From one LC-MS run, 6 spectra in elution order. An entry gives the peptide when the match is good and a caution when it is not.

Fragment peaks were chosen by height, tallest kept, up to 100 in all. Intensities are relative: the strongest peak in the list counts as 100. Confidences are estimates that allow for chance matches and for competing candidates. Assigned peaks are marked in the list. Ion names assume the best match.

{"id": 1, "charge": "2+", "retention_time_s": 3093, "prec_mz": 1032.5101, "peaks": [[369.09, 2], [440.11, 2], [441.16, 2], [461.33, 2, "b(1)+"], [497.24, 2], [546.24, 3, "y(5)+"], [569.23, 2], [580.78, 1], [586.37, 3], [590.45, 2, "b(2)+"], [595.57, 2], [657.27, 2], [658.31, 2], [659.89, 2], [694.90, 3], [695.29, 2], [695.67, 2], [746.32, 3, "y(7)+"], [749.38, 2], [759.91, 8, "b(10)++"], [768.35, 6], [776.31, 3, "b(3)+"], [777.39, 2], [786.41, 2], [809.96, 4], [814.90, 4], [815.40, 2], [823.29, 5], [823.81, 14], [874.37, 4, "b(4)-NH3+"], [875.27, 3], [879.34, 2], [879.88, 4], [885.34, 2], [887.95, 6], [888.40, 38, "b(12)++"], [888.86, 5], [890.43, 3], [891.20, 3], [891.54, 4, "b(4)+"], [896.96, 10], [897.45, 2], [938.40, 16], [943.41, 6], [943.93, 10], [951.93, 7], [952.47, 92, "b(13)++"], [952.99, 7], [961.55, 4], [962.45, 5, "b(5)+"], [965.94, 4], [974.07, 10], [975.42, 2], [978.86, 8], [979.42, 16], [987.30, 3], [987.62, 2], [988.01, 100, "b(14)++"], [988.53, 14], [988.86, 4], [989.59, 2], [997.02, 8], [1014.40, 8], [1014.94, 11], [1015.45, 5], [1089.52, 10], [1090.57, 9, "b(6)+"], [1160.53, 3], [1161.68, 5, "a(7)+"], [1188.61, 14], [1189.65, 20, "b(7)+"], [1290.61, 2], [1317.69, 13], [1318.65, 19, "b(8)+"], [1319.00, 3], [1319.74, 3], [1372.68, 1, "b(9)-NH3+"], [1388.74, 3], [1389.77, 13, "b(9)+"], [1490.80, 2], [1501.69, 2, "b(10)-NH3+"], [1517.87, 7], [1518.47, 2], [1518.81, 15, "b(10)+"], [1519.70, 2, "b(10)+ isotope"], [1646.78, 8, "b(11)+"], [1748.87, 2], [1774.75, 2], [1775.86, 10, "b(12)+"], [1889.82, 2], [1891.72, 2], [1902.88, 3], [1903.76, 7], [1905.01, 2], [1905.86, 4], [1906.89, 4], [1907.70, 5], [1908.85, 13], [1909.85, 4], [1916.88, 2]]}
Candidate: (tmtpro)-REWN(deam)AQVEAEQEQAA
Confidence: 0.80
Alternative assignments: (tmtpro)-REWNAQ(deam)VEAEQEQAA (0.05)

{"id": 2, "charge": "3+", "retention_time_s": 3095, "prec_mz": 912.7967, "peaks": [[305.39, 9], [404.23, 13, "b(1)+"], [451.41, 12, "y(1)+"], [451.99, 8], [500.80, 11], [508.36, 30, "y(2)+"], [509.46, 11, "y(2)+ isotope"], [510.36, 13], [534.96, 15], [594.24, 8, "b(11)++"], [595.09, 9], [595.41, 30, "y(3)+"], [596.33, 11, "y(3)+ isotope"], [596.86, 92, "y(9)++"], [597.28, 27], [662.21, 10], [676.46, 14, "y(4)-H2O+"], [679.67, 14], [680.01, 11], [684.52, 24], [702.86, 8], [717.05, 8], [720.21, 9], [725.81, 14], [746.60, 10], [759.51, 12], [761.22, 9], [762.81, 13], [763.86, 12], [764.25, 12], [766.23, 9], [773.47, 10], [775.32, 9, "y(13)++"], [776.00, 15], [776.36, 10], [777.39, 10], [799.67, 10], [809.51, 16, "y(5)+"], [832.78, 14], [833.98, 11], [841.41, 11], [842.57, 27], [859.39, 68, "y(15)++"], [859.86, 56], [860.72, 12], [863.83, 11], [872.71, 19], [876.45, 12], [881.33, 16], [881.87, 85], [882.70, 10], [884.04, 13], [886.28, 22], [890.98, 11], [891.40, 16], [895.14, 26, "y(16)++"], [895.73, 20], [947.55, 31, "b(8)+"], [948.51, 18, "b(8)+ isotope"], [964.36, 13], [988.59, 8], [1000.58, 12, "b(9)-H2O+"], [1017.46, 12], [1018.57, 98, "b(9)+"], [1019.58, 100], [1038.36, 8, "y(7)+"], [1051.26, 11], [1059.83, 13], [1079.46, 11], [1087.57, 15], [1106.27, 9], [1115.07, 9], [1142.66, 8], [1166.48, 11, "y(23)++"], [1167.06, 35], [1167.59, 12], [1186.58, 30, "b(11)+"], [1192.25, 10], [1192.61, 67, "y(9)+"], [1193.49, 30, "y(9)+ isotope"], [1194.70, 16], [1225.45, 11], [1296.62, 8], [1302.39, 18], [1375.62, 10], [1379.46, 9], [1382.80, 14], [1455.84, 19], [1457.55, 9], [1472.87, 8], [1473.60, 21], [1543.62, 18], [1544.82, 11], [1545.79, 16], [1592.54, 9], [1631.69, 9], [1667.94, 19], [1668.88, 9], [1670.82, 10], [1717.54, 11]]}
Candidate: (tmtpro)-VGASAAADAPANGDAPGNDDVSGK(tmtpro) at M+1
Confidence: 0.95

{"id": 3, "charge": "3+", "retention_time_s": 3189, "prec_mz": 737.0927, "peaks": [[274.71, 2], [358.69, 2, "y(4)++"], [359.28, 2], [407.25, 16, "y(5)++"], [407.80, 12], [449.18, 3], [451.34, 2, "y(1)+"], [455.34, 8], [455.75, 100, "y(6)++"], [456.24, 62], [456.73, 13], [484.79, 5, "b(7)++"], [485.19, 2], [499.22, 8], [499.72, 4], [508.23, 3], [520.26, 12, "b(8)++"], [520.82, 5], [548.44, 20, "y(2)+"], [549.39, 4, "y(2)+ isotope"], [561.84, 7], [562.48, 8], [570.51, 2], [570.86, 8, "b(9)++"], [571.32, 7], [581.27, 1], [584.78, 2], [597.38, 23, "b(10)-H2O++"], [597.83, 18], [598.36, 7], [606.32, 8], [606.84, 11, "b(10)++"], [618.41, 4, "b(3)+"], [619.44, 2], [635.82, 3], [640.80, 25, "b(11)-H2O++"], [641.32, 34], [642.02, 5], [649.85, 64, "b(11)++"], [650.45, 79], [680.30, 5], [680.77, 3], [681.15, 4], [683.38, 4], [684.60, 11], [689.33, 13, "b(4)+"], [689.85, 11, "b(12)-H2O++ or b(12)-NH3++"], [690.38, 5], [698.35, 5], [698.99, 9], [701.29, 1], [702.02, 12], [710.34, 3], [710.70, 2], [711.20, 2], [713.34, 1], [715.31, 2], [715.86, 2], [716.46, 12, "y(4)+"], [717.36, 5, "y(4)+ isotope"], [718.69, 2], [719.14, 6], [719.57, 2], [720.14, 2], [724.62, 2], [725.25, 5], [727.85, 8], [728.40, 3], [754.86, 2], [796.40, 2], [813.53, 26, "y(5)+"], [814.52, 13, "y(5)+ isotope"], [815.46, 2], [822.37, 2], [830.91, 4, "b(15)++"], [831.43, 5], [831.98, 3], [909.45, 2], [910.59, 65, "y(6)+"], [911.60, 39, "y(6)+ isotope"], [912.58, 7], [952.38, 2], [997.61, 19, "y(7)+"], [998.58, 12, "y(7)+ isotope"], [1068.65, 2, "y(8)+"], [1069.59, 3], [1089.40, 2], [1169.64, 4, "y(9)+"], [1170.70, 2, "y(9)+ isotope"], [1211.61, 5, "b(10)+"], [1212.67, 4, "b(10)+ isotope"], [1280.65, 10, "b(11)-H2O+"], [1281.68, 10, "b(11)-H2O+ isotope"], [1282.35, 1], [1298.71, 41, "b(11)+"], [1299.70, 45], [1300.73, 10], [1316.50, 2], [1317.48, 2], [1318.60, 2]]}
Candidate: (tmtpro)-IAEAHAAATASPPPAPK(tmtpro) at M+1
Confidence: 0.99

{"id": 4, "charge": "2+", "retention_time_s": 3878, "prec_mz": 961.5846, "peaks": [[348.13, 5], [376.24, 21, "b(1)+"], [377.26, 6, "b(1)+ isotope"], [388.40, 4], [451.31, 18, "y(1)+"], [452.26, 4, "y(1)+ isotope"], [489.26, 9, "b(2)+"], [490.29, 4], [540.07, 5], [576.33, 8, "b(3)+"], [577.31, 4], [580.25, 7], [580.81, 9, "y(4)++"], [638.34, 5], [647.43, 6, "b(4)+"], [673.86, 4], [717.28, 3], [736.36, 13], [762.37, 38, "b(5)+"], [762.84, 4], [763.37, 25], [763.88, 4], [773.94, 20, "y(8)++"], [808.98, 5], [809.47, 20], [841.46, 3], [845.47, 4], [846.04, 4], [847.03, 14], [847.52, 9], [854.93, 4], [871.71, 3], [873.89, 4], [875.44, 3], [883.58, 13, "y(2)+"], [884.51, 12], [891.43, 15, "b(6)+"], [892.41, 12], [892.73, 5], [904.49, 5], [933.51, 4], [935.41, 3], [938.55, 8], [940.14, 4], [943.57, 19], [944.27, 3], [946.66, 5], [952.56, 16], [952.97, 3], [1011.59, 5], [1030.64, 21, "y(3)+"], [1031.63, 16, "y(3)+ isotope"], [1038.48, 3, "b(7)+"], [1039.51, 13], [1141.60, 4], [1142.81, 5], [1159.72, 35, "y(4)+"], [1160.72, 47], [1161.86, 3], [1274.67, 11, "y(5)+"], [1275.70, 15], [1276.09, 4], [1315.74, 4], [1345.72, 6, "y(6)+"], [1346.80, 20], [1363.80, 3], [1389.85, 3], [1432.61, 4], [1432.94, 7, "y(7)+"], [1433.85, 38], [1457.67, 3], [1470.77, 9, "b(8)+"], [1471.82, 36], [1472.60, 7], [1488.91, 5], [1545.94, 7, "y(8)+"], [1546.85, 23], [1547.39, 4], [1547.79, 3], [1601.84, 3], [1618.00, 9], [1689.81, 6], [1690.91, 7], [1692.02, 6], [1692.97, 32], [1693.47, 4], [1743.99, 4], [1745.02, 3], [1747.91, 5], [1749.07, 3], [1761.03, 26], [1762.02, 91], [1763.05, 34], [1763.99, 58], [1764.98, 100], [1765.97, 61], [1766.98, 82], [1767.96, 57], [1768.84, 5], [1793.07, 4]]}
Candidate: (tmtpro)-ALSADEFK(tmtpro)K(tmtpro) at M+1
Confidence: 0.99

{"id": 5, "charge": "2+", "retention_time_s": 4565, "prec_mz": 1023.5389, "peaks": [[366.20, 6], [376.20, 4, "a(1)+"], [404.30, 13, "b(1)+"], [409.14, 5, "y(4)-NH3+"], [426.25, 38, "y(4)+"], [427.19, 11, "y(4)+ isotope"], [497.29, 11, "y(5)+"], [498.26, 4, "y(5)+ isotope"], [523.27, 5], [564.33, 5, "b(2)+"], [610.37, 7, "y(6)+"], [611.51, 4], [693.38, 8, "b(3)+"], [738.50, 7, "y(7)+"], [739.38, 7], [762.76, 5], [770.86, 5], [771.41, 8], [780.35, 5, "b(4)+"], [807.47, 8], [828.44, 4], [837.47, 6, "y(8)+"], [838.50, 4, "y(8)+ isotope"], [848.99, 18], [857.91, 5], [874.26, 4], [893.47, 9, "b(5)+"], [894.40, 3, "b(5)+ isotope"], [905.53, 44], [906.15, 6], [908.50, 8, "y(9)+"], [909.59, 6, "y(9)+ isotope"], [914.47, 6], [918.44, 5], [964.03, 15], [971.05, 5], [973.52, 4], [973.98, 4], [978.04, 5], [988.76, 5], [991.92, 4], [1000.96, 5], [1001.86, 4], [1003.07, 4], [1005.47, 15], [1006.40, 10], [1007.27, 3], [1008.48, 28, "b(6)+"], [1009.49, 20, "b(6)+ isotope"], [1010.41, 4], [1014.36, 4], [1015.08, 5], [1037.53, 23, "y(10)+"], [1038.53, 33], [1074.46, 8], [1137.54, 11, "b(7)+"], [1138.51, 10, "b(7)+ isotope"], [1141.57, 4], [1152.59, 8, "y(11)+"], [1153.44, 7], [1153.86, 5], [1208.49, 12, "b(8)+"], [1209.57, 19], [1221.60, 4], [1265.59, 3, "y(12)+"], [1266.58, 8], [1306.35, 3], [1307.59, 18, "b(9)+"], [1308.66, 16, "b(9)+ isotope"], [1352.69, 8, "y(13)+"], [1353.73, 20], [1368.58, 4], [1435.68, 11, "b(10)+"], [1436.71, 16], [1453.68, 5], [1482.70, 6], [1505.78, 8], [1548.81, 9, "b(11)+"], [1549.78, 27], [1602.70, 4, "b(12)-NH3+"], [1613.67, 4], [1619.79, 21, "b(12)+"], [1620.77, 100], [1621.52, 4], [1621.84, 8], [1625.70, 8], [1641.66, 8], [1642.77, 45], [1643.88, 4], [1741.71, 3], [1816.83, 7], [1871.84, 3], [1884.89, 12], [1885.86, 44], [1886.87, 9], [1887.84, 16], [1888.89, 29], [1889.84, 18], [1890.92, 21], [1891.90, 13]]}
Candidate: (tmtpro)-VC(cam)ESLDEAVQLAPPGR at M+1
Confidence: 0.75
Alternative assignments: (tmtpro)-VC(cam)ESLDEAVQ(deam)LAPPGR (0.25)
Either deamidation, or the instrument picked a heavier isotope.

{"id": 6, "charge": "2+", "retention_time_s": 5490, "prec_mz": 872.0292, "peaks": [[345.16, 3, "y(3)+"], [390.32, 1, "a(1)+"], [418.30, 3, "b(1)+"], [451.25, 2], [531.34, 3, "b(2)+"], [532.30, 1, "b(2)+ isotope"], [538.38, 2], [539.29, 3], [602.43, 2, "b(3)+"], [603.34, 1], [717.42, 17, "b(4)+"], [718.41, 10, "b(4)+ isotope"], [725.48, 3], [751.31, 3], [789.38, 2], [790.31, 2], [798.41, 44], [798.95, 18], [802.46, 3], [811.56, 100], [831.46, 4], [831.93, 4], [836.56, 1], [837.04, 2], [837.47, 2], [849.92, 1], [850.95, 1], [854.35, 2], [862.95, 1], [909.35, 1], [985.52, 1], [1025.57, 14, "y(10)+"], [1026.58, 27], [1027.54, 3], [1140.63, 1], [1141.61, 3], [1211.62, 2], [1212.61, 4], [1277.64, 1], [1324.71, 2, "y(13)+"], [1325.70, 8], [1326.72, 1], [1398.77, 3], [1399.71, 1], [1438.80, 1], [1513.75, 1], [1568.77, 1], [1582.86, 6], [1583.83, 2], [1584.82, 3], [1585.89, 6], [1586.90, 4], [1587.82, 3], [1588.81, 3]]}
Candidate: (tmtpro)-LLADPAVQLTALGR at M+1
Confidence: 0.75

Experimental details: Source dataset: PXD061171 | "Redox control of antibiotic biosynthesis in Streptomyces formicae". The sample was obtained from Streptomyces formicae. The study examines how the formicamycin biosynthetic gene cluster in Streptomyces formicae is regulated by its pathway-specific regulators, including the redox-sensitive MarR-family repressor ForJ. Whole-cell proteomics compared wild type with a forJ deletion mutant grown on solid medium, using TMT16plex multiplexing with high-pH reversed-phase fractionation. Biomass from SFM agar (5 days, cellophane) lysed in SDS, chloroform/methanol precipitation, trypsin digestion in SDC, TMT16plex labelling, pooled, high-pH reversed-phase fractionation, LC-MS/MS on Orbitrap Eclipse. Recorded for this sample: material: whole-cell biomass; medium: SFM agar; time: 5 days growth. Proteins were proteolysed with trypsin. Acquisition: CID on Orbitrap Eclipse. Fragment masses are of low resolution, good to about 0.5 m/z.